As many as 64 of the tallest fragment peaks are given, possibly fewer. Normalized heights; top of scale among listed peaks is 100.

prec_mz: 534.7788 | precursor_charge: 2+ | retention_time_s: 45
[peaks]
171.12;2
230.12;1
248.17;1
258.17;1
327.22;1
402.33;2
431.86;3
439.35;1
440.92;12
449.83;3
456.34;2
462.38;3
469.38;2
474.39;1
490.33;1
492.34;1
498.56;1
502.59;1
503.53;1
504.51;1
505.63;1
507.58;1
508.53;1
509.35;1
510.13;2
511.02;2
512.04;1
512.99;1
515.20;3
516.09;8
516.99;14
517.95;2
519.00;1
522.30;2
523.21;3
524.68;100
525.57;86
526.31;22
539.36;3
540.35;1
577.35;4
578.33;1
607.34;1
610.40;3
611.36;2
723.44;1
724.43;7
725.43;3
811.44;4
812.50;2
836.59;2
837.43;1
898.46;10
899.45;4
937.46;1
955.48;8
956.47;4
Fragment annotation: 462.38 y4, 577.35 y5, 724.43 y6, 811.44 y7, 898.46 y8, 449.83 y8^2, 955.48 y9, 440.92 y8-H2O^2, 578.33 y5 isotope, 725.43 y6 isotope, 812.50 y7 isotope, 899.45 y8 isotope, 956.47 y9 isotope
What it could be:
#1 IGSSFDTITK (0.50)
#2 IGSSFDTLTK (0.50)
Precursor neutral mass: 1067.543 Da

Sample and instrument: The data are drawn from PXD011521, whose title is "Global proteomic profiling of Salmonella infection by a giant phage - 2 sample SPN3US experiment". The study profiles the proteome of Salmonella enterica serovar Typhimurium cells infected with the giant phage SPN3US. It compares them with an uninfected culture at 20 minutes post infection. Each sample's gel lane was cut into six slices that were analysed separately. The sample was digested using trypsin. Instrument = LTQ Orbitrap Velos. Fragments were measured at unit resolution, so match them within 0.5 m/z.